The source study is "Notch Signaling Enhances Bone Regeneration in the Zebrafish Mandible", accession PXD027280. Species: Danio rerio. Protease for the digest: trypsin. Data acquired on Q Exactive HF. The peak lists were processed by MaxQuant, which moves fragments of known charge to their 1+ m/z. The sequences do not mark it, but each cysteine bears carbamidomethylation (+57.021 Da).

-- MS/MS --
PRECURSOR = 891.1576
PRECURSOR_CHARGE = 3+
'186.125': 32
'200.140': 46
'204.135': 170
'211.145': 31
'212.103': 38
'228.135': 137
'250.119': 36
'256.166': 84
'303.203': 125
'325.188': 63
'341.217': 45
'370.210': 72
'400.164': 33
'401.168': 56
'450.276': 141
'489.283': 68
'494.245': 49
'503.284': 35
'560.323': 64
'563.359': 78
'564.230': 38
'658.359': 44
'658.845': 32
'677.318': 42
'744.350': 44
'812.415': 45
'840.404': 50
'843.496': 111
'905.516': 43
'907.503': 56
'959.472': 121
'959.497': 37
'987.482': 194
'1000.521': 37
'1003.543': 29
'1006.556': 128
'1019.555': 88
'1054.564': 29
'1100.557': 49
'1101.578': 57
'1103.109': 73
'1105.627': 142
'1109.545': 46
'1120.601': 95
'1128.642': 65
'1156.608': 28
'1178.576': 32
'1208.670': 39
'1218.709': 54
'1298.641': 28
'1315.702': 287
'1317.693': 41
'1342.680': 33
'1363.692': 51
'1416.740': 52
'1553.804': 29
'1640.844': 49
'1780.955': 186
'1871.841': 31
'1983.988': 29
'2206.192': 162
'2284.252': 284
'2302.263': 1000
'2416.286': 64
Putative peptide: AALNPPALAVLSHTPSGATQTIAWVGK
Confidence: secure, 99%
Elemental formula: C121H195N33O35; Error: +0.6 ppm; Share of listed intensity explained: 51%; Backbone bonds with an ion: 11 of 26; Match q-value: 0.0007; Protein's organism: Danio rerio; Precursor neutral mass: 2670.451 Da; Order not fixed by the main ion series: A1-L3, P6-L11, P15-I22, G26-K27
Fragment annotation:
204.135	y(2)+
303.203	y(3)+
489.283	y(4)+
560.323	y(5)+
1315.702	y(13)+
658.359	y(13)++
1416.740	y(14)+
1553.804	y(15)+
1640.844	y(16)+
1103.109	y(22)++
2302.263	y(23)+
2416.286	y(24)+
256.166	b(3)+
370.210	b(4)+
186.125	y(2)-H2O+
812.415	y(16)-NH3++
2284.252	y(23)-H2O+
200.140	int. LN-CO
212.103	int. NP
228.135	int. LN
325.188	int. LNP